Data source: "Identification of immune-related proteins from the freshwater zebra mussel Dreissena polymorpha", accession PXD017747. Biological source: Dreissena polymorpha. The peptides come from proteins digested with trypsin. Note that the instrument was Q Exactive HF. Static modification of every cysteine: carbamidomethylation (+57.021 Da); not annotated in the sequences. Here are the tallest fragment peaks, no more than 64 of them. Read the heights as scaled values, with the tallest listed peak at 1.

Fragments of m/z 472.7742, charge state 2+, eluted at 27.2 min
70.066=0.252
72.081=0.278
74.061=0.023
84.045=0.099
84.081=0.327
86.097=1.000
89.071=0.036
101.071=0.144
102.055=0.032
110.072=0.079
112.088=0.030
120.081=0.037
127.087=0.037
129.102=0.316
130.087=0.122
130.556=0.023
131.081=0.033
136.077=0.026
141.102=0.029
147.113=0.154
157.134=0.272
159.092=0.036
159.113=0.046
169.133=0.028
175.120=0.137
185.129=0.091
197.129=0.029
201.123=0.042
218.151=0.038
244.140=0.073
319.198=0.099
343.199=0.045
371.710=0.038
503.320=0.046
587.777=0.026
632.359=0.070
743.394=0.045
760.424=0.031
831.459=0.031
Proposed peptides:
  LAQEALTAK (prob. 0.99)
PTMs: none | Molecular formula: C41H73N11O14 | Intensity explained: 70% | Cleavages seen: 7 of 8 | Protein match: Inverted formin-2 (DPMN_113086, A0A9D4QQH9) | Location: 565-573 | Taxon: Dreissena polymorpha | Residues whose order the peaks leave open: A5-L6
Labelled peaks:
86.097 Imm-L/I
84.081 Imm-K-NH3
129.102 y1-H2O
157.134 a2
147.113 y1
101.071 Imm-Q
130.087 y1-NH3
319.198 y3
84.045 Imm-E-H2O
185.129 b2
632.359 y6
503.320 y5
743.394 y7-NH3
201.123 y2-NH3
371.710 y7-H2O^2+
218.151 y2
102.055 Imm-E
760.424 y7
831.459 y8
74.061 Imm-T